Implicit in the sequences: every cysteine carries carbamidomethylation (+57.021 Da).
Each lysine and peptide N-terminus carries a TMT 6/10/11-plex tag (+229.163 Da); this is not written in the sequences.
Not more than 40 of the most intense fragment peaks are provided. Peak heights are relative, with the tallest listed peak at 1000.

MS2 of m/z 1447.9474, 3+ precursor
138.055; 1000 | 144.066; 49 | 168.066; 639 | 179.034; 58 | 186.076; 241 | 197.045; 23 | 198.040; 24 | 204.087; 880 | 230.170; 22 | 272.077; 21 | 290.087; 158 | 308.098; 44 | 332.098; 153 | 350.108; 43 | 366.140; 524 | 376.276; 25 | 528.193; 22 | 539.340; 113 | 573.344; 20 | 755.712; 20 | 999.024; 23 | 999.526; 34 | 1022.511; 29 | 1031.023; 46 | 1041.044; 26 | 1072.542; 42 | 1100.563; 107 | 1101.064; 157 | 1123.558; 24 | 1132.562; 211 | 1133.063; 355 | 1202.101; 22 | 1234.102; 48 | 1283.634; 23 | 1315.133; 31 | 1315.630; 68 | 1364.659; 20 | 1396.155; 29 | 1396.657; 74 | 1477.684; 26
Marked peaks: 138.055 ox HexNAc fragment | 144.066 ox HexNAc fragment | 168.066 ox HexNAc-2H2O | 186.076 ox HexNAc-H2O | 204.087 ox HexNAc | 230.170 whole tag | 366.140 ox HexHexNAc | 376.276 y1 | 528.193 ox Hex2HexNAc | 539.340 y2 | 573.344 b3 | 1031.023 Y0++ | 1072.542 b7 | 1132.562 Y1++ | 1133.063 Y1++ 13C | 1234.102 Y2++ | 1315.133 Y3++ | 1315.630 Y3++ 13C | 1396.155 Y4++ | 1396.657 Y4++ 13C
Candidate peptides:
1) LTEFTHNSTM[+15.9949]DYK plus an N-glycan near 2279 Da; its composition is open, taking the precursor as the M+2 isotope peak (90%)
Precursor neutral mass: 4340.820 Da

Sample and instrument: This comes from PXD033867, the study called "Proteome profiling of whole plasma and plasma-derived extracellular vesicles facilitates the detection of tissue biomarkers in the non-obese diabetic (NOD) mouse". Sampled organism(s): Mus musculus. Recorded for this sample: strain: NOD; fraction: HiRIEF fraction 01. The protease here was trypsin. MS/MS on Q Exactive HF, fragmentation by HCD.